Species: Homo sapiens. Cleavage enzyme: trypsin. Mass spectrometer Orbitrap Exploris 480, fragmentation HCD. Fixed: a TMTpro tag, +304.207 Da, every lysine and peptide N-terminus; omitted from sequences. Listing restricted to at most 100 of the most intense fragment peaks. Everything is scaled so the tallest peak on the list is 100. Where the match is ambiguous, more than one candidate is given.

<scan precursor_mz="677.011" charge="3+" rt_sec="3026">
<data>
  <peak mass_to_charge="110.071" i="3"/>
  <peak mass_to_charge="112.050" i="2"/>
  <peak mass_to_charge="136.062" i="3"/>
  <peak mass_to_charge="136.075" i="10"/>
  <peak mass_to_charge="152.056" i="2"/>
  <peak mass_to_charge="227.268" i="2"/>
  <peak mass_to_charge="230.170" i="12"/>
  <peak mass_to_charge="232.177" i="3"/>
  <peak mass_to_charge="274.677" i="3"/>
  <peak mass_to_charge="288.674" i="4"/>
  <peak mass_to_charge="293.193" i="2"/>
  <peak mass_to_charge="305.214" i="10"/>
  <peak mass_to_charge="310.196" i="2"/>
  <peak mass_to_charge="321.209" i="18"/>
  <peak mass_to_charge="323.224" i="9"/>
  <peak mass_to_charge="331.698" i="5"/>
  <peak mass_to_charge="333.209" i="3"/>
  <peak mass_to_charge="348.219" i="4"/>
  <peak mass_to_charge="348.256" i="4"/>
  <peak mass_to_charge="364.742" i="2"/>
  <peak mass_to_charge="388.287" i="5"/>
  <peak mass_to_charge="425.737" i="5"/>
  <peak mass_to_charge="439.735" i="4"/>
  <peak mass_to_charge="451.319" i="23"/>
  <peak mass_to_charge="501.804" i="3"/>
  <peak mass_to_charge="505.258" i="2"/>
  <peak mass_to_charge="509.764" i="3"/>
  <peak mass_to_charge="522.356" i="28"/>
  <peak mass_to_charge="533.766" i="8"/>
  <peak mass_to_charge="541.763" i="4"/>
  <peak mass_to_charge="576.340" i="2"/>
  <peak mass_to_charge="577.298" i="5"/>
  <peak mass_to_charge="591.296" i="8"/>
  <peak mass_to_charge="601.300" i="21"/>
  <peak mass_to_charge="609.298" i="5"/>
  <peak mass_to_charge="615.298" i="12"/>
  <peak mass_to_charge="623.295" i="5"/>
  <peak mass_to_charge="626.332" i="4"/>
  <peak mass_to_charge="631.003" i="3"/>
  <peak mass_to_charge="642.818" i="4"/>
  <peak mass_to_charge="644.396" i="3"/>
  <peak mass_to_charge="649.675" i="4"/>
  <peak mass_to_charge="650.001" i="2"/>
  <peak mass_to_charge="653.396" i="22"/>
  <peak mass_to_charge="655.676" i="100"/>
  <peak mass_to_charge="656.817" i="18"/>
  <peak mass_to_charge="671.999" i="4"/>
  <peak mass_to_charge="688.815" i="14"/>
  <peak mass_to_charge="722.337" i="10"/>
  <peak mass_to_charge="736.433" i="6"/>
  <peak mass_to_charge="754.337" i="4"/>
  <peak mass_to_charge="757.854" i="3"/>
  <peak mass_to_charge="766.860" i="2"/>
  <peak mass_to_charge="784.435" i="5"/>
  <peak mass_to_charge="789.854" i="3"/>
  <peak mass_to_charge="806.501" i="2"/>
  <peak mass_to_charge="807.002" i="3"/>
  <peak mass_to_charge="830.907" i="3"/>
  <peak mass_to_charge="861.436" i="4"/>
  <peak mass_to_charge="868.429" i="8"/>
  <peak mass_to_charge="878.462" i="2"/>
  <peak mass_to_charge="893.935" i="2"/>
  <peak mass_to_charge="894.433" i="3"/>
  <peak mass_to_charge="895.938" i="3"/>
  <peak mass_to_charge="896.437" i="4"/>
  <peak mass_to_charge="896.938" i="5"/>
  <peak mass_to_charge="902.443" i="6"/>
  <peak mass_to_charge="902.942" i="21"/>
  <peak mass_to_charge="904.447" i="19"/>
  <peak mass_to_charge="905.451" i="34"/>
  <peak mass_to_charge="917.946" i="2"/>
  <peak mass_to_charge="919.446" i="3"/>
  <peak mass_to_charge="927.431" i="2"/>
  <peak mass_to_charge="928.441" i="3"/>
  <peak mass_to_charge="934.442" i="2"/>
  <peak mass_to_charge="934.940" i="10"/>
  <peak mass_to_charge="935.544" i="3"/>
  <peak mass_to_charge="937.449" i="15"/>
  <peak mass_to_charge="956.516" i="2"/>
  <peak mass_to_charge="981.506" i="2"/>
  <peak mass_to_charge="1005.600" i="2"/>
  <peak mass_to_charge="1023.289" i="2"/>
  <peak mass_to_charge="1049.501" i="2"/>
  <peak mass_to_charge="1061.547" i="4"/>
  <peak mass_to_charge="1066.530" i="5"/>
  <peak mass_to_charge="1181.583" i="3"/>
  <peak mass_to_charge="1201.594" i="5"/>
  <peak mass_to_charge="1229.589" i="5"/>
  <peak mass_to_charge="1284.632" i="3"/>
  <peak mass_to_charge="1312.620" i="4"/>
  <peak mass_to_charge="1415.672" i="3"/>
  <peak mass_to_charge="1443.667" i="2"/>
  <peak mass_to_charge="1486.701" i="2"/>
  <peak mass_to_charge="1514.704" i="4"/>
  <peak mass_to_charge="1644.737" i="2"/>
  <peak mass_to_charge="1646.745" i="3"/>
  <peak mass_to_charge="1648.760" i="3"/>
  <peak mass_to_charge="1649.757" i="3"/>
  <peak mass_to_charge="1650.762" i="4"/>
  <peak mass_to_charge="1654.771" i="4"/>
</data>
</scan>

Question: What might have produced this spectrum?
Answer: {"RDNSTMGYM(+15.99)MAK": "98%"}

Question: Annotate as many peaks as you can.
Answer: 136.08 is immonium Y, 288.67 is b2++, 305.21 is cleaved tag, 439.74 is b5++, 451.32 is y1, 505.26 is b6++, 522.36 is y2, 533.77 is b7++, 576.34 is b2, 615.30 is b8++, 653.40 is y3, 655.68 is parent-CH4SO+++, 688.82 is b9++, 736.43 is y4-CH4SO, 754.34 is b10++, 789.85 is b11++, 861.44 is b5-NH3, 878.46 is b5, 956.52 is y6-CH4SO, 1049.50 is b7-NH3, 1066.53 is b7, 1201.59 is a8, 1229.59 is b8, 1312.62 is b9-CH4SO, 1443.67 is b10-CH4SO, 1514.70 is b11-CH4SO